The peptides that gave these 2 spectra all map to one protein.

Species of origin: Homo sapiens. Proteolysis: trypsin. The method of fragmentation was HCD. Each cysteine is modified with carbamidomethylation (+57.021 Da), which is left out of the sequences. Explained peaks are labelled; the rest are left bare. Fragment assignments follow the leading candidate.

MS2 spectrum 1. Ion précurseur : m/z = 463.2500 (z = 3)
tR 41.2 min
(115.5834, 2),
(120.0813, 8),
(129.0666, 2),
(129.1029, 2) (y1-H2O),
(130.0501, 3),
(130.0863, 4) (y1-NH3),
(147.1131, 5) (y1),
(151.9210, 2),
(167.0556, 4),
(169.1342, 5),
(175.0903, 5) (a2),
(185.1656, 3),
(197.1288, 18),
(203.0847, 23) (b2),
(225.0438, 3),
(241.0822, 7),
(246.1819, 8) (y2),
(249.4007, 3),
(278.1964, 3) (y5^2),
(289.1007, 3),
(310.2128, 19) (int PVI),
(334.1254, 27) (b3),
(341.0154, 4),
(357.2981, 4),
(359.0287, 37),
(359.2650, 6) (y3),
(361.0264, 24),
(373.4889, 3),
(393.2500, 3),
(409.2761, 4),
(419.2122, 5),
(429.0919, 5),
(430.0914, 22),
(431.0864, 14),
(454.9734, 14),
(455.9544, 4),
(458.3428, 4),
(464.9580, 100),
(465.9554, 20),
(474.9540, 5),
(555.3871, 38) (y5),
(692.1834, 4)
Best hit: MAMLQEEPVIVK
Certainty: 0.99

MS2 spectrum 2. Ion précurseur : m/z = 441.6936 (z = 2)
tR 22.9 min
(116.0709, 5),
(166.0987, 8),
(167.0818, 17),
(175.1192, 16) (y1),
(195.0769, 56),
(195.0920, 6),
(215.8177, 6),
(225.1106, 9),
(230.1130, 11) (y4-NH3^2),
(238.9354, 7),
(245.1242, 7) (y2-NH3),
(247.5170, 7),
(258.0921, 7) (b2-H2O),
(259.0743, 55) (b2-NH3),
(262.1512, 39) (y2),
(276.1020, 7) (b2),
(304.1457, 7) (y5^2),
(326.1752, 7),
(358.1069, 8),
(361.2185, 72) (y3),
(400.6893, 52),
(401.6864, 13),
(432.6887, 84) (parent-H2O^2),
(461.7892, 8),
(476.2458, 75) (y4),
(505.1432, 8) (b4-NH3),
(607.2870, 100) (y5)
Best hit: QM[+15.9949]MDVSR
Certainty: 0.99

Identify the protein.
Transport and Golgi organization protein 1 homolog (MIA3, Q5JRA6).